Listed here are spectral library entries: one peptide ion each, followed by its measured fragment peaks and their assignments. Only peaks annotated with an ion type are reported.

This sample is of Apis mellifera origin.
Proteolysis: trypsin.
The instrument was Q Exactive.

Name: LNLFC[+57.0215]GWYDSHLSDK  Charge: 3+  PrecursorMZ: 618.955
110.072	34	immonium H
120.081	100	immonium F
129.102	71	y1-18
130.087	19	y1-17
133.043	12	immonium C(cam)
136.076	42	immonium Y
147.113	26	y1
159.092	27	immonium W
200.139	22	a2
211.108	16	b2-17
228.134	60	b2
340.127	4	internal-DSH
341.217	4	b3
349.174	13	y3
404.140	10	internal-C[+57.0215]GW
462.257	12	y4
599.318	6	y5
686.351	21	y6
801.376	23	y7
964.439	38	y8
1207.542	31	y10
How sure: 99%

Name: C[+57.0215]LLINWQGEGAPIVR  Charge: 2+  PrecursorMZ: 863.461
133.042	8	a1
175.119	33	y1
246.127	52	a2
274.120	62	b2
387.205	70	b3
612.383	13	y6
798.438	45	y8
1112.571	36	y10
1209.595	16	y11-17
1226.627	100	y11
1452.792	17	y13
How sure: 99%

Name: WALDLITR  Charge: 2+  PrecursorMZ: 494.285
157.109	1	y1-18
157.134	12	internal-AL-28
159.091	61	immonium W
175.119	26	y1
185.128	7	internal-AL
199.180	1	internal-LI-28
201.123	2	internal-LD-28
215.139	2	internal-IT
227.173	1	internal-LI
229.118	4	internal-LD
230.129	25	a2
258.123	14	b2
259.141	8	y2-17
276.165	13	y2
300.155	7	internal-ALD
342.203	8	internal-LDL
372.223	2	y3-17
389.251	14	y3
413.239	5	internal-ALDL
502.333	75	y4
600.333	2	y5-17
617.361	51	y5
730.444	100	y6
801.481	96	y7
How sure: 99%

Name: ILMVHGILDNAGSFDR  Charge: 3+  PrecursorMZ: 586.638
110.072	65	immonium H
120.081	100	immonium F
158.092	9	y1-17
175.119	80	y1
199.181	53	a2
227.175	18	b2
284.196	6	internal-GIL
308.171	5	internal-HGI
368.174	8	internal-MVH
524.250	8	y4
581.266	62	y5
642.806	7	y12-17^2
651.356	10	b6
652.301	9	y6
764.448	11	b7
766.358	36	y7
881.379	9	y8
977.447	7	y9-17
992.547	11	b9
994.444	7	y9
How sure: 99%

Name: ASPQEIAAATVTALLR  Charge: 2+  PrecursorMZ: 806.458
175.119	7	y1
198.123	5	internal-PQ-28
226.118	30	internal-PQ
238.118	2	b3-18
258.108	3	internal-QE
355.161	39	internal-PQE
371.192	2	internal-QEI
401.290	1	y3
468.247	12	internal-PQEI
472.319	3	y4
495.219	3	b5-18
513.231	5	b5
539.279	4	internal-PQEIA
573.370	6	y5
608.302	3	b6-18
610.321	3	internal-PQEIAA
626.312	3	b6
669.887	2	y13-18^2
672.440	7	y6
697.344	1	b7
773.488	23	y7
844.525	36	y8
915.561	59	y9
968.587	2	y10-18
986.598	100	y10
1099.683	45	y11
1228.725	49	y12
1436.800	6	y14-17
1453.832	4	y14
How sure: 99%

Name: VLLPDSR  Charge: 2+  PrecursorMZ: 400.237
158.092	5	y1-17
175.119	13	y1
185.165	49	a2
213.086	2	internal-PD
213.159	33	b2
244.140	2	y2-18
245.124	6	y2-17
262.151	100	y2
360.150	4	y3-17
377.178	8	y3
457.204	8	y4-17
474.230	62	y4
570.286	1	y5-17
587.314	37	y5
700.395	14	y6
How sure: 99%